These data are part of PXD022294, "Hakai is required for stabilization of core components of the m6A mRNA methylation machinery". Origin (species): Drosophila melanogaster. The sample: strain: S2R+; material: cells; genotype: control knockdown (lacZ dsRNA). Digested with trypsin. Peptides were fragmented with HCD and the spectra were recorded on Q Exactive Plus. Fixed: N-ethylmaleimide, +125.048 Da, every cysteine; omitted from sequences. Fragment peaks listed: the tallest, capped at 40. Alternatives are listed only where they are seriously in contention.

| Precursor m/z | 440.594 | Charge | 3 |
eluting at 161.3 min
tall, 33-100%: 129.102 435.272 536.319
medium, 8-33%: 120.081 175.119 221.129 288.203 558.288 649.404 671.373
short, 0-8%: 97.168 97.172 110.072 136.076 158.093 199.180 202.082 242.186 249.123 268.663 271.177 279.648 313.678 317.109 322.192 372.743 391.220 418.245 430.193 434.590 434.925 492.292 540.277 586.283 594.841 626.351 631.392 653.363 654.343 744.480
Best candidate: LKNSDLLTFLR
Confidence: 98%
Formula: C60H102N16O17 | Intensity explained: 81% | From protein: Lysophosphatidylcholine acyltransferase (LPCAT, Q0KHU5) | Position in protein: 436-446 | Species: Drosophila melanogaster | Precursor neutral mass: 1318.760 Da | Stretches of unproven order: L1-K2, N3-D5
Ion assignments: 120.081 = immonium F; 158.093 = y1-NH3+; 175.119 = y1+; 202.082 = int NS; 221.129 = int TF-CO; 242.186 = b2+; 249.123 = int TF; 268.663 = y4++; 271.177 = y2-NH3+; 279.648 = b5++; 288.203 = y2+; 317.109 = int NSD; 372.743 = y6-H2O++; 418.245 = y3-NH3+; 430.193 = int NSDL; 434.590 = precursor-H2O+++; 434.925 = precursor-H2O+++ isotope; 435.272 = y3+; 536.319 = y4+; 540.277 = b5-H2O+; 558.288 = b5+; 594.841 = y10-H2O++; 631.392 = y5-H2O+; 649.404 = y5+; 653.363 = b6-H2O+; 654.343 = b6-NH3+; 671.373 = b6+; 744.480 = y6-H2O+